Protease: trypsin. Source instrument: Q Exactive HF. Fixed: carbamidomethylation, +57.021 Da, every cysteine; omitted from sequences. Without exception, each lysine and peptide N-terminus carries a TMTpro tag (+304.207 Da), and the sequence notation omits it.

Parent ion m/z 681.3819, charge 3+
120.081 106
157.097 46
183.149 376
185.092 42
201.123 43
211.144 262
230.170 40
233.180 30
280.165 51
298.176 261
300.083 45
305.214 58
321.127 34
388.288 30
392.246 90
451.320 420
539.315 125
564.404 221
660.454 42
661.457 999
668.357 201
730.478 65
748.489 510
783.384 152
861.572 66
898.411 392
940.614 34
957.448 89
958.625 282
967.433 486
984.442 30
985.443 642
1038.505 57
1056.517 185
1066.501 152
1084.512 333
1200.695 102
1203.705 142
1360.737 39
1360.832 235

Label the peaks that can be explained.
451.32  y1 +K
564.40  y2 +L
661.46  y3 +P
748.49  y4 +S
861.57  y5 +L
958.63  y6 +P
392.25  b1 +S
539.32  b2 +F
668.36  b3 +E
783.38  b4 +D
898.41  b5 +D
985.44  b6 +S
1084.51  b7 +V
730.48  y4-H2O
940.61  y6-H2O
967.43  b6-H2O
1066.50  b7-H2O
957.45  a6
1056.52  a7
157.10  int. SP-CO
183.15  int. PL-CO
185.09  int. SP
201.12  int. LS
211.14  int. PL
280.17  int. PLS-H2O
298.18  int. PLS
120.08  imm(F)
305.21  cleaved tag

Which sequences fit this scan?
1. SFEDDSVPLSPLK 99%

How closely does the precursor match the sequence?
The error is +0.5 ppm relative to the theoretical m/z of 681.3816.